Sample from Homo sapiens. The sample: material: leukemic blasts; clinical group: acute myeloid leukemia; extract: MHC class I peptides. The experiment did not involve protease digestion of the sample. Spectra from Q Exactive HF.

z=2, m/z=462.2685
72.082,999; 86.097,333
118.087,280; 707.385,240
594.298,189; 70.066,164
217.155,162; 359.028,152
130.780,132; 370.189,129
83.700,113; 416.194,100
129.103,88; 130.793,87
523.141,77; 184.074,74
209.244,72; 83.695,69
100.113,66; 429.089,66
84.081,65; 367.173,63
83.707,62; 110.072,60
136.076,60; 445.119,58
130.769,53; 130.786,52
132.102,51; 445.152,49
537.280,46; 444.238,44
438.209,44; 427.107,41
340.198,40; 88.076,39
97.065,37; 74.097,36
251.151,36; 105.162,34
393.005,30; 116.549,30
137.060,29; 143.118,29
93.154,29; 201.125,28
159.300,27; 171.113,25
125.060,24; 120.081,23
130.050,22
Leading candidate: TQHAVGIVV [99%]
Modified residues: none
Molecular formula: C41H70N12O12
Calculated mass: 922.5236 Da
Precursor mass error: -1.3 ppm
Backbone bonds with an ion: 6 of 8
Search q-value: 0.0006
Species: Homo sapiens
Measured neutral mass: 922.522 Da
Order taken from the database: T1-H3
Peak annotations:
ion	m/z
immonium V	72.082
immonium L/I	86.097
immonium H	110.072
y1	118.087
internal AV-CO	143.118
internal AV	171.113
y2	217.155
b3	367.173
b4	438.209
b5	537.280
b6	594.298
b7	707.385